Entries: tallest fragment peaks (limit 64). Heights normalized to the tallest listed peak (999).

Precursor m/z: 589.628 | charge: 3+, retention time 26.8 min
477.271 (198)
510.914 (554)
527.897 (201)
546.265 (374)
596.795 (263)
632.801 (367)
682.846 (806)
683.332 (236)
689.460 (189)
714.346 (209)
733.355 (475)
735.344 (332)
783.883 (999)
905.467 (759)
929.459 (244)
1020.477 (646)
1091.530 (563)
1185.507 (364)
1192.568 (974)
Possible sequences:
  SLTTTATADAIEEC(+57.02)RK - very likely, 90%
Mods: carbamidomethylation on C14
Chemical formula: C71H123N21O29S
Calculated mass: 1765.8516 Da
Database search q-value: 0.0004
Precursor neutral mass: 1765.862 Da
Order not fixed by the main ion series: S1-L2, T5-A6, A10-K16
Ions assigned: 783.883 y14++, 1192.568 y10, 682.846 y12++, 905.467 y7, 1020.477 y8, 1091.530 y9, 733.355 y13++, 546.265 y9++, 596.795 y10++

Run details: organism=Arabidopsis thaliana. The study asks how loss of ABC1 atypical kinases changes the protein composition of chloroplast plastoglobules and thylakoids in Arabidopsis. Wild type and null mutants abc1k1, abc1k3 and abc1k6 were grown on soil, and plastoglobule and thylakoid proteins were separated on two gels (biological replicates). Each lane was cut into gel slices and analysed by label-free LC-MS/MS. The digesting enzyme was trypsin. Data were collected on Q Exactive.